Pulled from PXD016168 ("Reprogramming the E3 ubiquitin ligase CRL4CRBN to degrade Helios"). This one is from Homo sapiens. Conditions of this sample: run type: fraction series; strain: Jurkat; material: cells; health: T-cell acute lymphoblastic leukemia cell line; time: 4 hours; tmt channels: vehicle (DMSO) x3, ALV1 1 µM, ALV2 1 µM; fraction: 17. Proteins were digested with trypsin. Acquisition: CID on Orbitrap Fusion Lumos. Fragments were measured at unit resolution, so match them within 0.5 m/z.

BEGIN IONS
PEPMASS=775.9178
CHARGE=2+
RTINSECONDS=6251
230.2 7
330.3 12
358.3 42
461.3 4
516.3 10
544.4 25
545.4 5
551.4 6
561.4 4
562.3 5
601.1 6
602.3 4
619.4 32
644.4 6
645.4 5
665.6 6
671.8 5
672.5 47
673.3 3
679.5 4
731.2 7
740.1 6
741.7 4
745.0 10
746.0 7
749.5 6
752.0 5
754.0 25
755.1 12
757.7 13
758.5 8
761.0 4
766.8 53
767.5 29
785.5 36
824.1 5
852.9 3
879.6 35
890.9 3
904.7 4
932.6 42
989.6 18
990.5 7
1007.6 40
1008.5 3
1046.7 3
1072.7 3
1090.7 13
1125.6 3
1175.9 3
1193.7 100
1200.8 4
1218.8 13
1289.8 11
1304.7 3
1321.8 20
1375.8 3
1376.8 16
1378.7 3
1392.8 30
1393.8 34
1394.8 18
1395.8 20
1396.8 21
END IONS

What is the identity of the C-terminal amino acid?
Residue: arginine (R).

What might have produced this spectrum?
[+229.1629]-QWQLFGTQASR
ID confidence: 99%

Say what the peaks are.
330.3  a1
358.3  b1
461.3  y4
516.3  a2
544.4  b2
562.3  y5
619.4  y6
644.4  a3
672.5  b3
749.5  y7-NH3
766.8  parent-H2O++
785.5  b4
879.6  y8
904.7  a5
932.6  b5
989.6  b6
1007.6  y9
1008.5  y9 13C
1072.7  b7-H2O
1090.7  b7
1193.7  y10
1200.8  b8-H2O
1218.8  b8
1289.8  b9
1376.8  b10

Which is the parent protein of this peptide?
Coiled-coil domain-containing protein 85B (CCDC85B, Q15834), residues 97 to 107.

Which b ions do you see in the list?
b1, b2, b3, b4, b5, b6, b7, b8, b9 and b10.